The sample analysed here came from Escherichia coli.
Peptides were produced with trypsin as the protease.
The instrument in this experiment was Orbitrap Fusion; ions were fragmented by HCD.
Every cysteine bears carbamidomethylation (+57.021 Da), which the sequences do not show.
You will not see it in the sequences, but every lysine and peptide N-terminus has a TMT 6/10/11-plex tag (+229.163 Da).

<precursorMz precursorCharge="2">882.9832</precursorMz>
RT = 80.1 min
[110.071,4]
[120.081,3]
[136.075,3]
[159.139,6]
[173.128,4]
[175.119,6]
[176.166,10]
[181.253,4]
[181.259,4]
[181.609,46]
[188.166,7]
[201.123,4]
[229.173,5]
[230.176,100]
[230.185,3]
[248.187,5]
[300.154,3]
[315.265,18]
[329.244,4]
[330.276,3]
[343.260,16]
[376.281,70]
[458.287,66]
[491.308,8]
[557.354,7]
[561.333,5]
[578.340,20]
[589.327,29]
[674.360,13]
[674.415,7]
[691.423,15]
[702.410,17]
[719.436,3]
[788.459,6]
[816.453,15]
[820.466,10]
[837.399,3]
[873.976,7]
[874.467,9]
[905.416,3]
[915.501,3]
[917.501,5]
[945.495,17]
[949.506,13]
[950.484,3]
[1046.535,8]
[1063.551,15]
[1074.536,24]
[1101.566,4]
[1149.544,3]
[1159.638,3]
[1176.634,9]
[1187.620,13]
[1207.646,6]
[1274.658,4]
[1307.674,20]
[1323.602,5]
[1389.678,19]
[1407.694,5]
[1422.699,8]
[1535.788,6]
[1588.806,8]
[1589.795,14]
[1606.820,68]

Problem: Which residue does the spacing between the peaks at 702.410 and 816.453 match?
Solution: A difference of 114.043 is observed; it matches asparagine (N), residue mass 114.043.

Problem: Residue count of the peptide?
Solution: Residues: 11.

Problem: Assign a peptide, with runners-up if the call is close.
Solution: LDMLNEELSDK (confidence 99%)

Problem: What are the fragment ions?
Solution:
mz,ion
173.128,int LS-CO
201.123,int LS
315.265,a1
343.260,b1
376.281,y1
458.287,b2
491.308,y2
561.333,a3
578.340,y3
589.327,b3
674.415,a4
691.423,y4
702.410,b4
788.459,a5
816.453,b5
820.466,y5
873.976,p-H2O++
874.467,p-NH3++
917.501,a6
945.495,b6
949.506,y6
1046.535,y7-NH3
1063.551,y7
1074.536,b7
1176.634,y8
1187.620,b8
1274.658,b9
1307.674,y9
1389.678,b10
1422.699,y10

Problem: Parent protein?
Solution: Chaperone protein ClpB (clpB, P63285), residues 441 to 451.

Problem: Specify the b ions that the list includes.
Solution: b1, b2, b3, b4, b5, b6, b7, b8, b9 and b10.

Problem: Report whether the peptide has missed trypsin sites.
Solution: No missed cleavages.